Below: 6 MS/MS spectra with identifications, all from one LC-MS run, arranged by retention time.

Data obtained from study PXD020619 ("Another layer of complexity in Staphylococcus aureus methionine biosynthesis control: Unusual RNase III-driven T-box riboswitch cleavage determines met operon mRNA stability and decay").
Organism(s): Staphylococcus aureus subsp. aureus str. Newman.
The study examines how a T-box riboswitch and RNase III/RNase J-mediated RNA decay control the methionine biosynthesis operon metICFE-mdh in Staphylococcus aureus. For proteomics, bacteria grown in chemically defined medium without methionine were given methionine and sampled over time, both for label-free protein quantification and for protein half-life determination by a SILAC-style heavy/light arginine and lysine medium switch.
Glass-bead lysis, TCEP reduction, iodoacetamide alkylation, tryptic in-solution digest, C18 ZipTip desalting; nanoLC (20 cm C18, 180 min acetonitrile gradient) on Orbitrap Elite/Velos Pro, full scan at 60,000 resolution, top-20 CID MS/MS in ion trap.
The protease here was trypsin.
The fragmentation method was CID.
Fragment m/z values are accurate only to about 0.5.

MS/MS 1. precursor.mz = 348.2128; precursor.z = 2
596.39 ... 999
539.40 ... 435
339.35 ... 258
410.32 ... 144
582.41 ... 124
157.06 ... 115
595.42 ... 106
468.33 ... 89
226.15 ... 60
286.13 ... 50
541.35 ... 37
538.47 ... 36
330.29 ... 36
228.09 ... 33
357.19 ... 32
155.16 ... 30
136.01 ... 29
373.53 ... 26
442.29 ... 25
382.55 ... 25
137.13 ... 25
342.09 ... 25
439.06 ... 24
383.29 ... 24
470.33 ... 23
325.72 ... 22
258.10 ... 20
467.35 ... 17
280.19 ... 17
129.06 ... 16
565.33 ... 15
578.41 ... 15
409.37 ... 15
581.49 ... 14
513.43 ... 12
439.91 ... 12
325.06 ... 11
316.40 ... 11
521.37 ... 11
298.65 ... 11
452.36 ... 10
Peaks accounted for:
y1 +K[Label:13C(6)15N(2)] 155.16
y2 +A 226.15
y4 +AI 410.32
y5 +E 539.40
y6 +G 596.39
b2 +VG 157.06
b3 +E 286.13
b4 +A 357.19
b5 +I 470.33
b6 +A 541.35
a3 258.10
a5 442.29
Candidate: VGEAIAK[Label:13C(6)15N(2)] (confidence 99%)
From protein: Large ribosomal subunit protein uL18 (rplR, A6QJ76)

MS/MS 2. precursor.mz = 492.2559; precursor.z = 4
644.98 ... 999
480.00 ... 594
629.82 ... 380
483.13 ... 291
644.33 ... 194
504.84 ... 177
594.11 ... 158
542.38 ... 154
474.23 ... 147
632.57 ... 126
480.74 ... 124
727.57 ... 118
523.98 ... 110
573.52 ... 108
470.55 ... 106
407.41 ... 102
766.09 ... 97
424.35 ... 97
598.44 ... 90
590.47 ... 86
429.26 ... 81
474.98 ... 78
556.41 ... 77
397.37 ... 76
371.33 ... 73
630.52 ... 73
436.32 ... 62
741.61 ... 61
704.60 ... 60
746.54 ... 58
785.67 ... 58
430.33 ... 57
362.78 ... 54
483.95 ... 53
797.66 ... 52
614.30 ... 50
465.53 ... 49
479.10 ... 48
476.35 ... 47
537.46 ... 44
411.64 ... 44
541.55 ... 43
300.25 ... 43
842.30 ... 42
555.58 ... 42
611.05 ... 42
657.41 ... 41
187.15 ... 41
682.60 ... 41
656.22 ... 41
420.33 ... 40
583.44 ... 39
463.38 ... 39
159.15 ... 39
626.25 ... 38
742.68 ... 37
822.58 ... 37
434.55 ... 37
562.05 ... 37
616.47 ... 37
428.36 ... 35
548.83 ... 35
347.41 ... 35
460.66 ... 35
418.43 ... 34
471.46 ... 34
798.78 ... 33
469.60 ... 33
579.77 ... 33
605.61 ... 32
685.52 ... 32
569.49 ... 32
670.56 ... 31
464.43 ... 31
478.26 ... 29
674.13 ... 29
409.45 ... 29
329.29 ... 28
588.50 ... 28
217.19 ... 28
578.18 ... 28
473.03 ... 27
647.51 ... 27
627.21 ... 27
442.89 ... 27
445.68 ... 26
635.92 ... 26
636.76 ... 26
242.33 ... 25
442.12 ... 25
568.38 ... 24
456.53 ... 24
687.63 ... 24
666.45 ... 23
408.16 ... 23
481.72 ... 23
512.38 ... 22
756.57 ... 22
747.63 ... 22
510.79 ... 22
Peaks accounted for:
y8^2 480.00
y13^2 766.09
y15^3 +K[Label:13C(6)15N(2)]L 594.11
y16^3 +D 632.57
b2 +AD 187.15
b9^2 504.84
b14^3 523.98
Candidate: ADK[Label:13C(6)15N(2)]LPSK[Label:13C(6)15N(2)]DHPDYADLEK[Label:13C(6)15N(2)] (confidence 99%)

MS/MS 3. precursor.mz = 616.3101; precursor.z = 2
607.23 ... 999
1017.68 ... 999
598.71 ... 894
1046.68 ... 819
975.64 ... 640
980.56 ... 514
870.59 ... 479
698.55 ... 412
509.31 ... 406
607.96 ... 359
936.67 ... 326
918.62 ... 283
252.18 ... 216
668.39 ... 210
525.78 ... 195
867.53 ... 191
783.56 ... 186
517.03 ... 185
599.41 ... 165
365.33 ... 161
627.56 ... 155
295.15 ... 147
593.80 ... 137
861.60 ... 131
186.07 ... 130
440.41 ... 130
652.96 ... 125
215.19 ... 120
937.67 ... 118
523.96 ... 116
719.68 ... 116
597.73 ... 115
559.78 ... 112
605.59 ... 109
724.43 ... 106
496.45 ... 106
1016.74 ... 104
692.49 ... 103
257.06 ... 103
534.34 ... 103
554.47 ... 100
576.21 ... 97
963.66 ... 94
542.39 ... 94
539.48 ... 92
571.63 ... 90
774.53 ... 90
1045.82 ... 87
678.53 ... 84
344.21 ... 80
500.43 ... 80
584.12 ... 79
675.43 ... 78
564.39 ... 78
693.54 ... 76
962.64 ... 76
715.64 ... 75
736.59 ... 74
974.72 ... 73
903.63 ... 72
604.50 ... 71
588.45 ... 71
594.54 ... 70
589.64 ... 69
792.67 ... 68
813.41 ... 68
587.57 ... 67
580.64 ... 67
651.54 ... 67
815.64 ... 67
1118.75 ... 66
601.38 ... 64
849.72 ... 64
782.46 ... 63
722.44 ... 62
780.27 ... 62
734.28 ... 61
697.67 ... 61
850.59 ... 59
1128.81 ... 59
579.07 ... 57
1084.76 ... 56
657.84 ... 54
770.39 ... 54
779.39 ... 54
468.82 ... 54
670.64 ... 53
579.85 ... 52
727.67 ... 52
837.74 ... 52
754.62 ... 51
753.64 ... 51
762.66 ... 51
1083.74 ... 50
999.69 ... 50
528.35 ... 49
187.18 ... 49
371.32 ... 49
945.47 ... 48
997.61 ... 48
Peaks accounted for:
y2 +PK[Label:13C(6)15N(2)] 252.18
y3 +L 365.33
y4 +M 496.45
y5 +M 627.56
y6 +A 698.55
y7 +Y 861.60
y8 +G 918.62
y9 +G 975.64
y10 +A 1046.68
y10^2 523.96
b5 371.32
b6 +Y 534.34
b8 +AM 736.59
b9 +M 867.53
b10 +L 980.56
b10-18 962.64
prec-18^2 607.23
Candidate: GQAGGYAMMLPK[Label:13C(6)15N(2)] (confidence 99%)
From protein: ATP-dependent zinc metalloprotease FtsH (ftsH, A0A0H3KEJ6)

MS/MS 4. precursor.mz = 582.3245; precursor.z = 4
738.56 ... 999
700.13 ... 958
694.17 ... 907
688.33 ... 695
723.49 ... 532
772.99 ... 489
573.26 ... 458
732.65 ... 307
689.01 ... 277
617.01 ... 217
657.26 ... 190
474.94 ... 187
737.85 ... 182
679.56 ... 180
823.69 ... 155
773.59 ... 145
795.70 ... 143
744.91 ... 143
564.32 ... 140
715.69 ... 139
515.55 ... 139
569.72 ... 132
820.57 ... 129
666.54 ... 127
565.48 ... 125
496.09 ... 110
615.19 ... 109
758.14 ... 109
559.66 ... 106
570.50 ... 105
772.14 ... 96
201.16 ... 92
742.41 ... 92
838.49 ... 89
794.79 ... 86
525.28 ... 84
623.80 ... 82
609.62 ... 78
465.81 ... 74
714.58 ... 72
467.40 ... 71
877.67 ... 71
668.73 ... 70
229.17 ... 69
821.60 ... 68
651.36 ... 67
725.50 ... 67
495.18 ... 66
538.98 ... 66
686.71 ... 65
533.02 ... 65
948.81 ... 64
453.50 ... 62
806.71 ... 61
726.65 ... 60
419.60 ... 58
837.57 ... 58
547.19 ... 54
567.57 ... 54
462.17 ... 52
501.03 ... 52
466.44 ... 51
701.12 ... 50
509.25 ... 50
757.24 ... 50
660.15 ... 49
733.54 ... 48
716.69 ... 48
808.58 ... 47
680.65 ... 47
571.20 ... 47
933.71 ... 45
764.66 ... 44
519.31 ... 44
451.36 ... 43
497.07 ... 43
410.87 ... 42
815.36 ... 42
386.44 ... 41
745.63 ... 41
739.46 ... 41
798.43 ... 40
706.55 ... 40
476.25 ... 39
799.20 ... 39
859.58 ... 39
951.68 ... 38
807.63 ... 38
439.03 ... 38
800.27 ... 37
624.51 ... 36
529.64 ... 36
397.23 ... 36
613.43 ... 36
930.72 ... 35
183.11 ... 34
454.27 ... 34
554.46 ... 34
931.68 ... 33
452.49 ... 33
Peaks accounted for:
y6 714.58
y7 +Y 877.67
y8^2 +I 496.09
y9^2 +Q 559.66
y10^2 +Q 623.80
y11^2 +E 688.33
y12^2 +I 744.91
y13^2 +T 795.70
y14^3 +Q 573.26
y16^3 +DK[Label:13C(6)15N(2)] 657.26
y17^3 +E 700.13
y18^3 +D 738.56
b2 +LD 229.17
b7 838.49
a2 201.16
Candidate: LDEDK[Label:13C(6)15N(2)]QTIEQQIYVNPLK[Label:13C(6)15N(2)]K[Label:13C(6)15N(2)] (confidence 99%)
From protein: Serine-aspartate repeat-containing protein E (sdrE, O86489)

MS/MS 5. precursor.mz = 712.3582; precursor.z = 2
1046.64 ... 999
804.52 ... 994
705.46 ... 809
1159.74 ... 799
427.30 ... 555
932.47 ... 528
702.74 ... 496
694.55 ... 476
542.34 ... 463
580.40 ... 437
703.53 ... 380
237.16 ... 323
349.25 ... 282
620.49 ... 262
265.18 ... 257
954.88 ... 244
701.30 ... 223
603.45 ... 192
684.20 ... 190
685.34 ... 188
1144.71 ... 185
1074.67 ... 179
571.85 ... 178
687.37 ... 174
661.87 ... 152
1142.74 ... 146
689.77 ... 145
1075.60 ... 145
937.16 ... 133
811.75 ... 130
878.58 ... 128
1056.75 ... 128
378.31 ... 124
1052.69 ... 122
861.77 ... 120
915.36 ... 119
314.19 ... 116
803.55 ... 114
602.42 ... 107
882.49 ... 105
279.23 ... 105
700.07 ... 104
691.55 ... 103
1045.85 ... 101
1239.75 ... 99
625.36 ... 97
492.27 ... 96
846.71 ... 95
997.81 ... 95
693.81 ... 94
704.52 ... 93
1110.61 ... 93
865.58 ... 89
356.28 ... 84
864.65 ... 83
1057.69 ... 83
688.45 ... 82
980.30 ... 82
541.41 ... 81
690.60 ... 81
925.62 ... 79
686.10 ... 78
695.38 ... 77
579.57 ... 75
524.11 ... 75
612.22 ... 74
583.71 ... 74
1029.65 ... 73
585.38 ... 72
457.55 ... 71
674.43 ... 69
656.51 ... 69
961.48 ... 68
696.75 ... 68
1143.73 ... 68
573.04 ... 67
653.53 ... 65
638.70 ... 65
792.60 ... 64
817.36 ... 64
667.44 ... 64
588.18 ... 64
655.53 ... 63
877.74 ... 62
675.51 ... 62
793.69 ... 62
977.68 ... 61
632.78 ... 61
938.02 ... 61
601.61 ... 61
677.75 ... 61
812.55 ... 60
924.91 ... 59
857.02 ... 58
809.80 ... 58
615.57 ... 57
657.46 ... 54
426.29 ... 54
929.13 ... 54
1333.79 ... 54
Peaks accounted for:
y2 +ER[Label:13C(6)15N(4)] 314.19
y3 +I 427.30
y4 +D 542.34
y5 +Y 705.46
y6 +V 804.52
y7 +Q 932.47
y8 +N 1046.64
y9 +L 1159.74
y9^2 580.40
y10^2 +Y 661.87
b2 +TY 265.18
b3 +L 378.31
b4 +N 492.27
b5 +Q 620.49
b7 +VY 882.49
b9 +DI 1110.61
b10 +E 1239.75
y8-17 1029.65
b5-18 602.42
b5-17 603.45
b7-17 865.58
a2 237.16
Candidate: TYLNQVYDIER[Label:13C(6)15N(4)] (confidence 99%)
From protein: DNA mismatch repair protein MutS (mutS, A6QGJ4)

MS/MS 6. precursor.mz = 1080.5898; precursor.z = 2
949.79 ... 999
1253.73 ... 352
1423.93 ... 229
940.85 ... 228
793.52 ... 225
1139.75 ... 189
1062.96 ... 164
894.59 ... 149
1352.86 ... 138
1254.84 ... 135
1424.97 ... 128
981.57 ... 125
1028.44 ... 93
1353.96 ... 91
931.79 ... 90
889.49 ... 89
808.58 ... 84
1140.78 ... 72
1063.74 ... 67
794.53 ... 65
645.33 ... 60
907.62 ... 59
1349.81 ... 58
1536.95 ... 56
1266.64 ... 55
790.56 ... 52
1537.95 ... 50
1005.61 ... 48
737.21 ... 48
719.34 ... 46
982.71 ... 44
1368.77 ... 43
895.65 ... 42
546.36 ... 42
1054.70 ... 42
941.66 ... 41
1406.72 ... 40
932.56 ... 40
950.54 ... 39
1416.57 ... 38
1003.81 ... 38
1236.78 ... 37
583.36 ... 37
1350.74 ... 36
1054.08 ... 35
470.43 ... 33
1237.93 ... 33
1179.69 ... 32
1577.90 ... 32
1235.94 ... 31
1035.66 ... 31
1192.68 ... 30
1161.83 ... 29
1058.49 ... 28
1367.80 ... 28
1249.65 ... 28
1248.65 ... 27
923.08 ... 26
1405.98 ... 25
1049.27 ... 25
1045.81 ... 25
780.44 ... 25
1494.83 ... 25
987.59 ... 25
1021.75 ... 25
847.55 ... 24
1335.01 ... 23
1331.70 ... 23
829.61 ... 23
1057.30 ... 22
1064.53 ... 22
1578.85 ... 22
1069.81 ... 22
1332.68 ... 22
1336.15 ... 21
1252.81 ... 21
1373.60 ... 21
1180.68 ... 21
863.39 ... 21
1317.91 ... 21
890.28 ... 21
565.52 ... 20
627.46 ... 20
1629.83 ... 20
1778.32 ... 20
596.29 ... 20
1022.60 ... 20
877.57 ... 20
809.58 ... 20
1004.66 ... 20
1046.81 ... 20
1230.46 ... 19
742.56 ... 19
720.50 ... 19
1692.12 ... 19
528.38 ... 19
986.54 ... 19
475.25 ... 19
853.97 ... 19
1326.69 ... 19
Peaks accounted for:
y4 470.43
y5 +L 583.36
y7 +PI 793.52
y8 +T 894.59
y9 +S 981.57
y11 +GT 1139.75
y12 +N 1253.73
y12^2 627.46
y13 +V 1352.86
y14 +A 1423.93
y15 +I 1536.95
y18^2 +PYT 949.79
b7 808.58
b8 +V 907.62
b9 +N 1021.75
b11 +GT 1179.69
b12 +S 1266.64
b13 +T 1367.80
b15 +PI 1577.90
y8-17 877.57
y12-17 1236.78
y18-18^2 940.85
b7-18 790.56
b8-18 889.49
b12-18 1248.65
b12-17 1249.65
b13-18 1349.81
a5 596.29
a7 780.44
y7+i 794.53
b7+i 809.58
y8+i 895.65
y9+i 982.71
b9+i 1022.60
y11+i 1140.78
b11+i 1180.68
y12-17+i 1237.93
y12+i 1254.84
y13+i 1353.96
y14+i 1424.97
y15+i 1537.95
b15+i 1578.85
Candidate: YVPYTIAVNGTSTPILSDLK[Label:13C(6)15N(2)] (confidence 99%)
From protein: 65 kDa membrane protein (NWMN_1872, A6QIG2)